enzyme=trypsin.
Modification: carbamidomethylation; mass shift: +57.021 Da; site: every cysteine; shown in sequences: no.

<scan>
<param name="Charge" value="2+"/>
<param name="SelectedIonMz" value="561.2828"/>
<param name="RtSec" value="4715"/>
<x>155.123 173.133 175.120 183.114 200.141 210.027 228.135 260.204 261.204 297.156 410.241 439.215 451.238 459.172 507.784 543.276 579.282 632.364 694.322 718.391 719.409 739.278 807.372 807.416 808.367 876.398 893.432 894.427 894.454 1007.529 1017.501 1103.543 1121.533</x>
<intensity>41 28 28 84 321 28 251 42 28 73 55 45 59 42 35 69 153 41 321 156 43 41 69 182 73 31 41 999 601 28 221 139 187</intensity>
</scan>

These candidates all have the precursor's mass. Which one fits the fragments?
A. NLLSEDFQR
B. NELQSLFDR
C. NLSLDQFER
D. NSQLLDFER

Option C. Matched b and y fragment ions: 5 for A, 2 for B, 8 for C and 3 for D.

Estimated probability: 99%
Peak assignments: y7 = 894.427; a2 = 200.141; y5 = 694.322; b2 = 228.135; y4 = 579.282; b3-H2O = 297.156; b5 = 543.276; y3 = 451.238; b4-H2O = 410.241; y1 = 175.120; y8 = 1007.529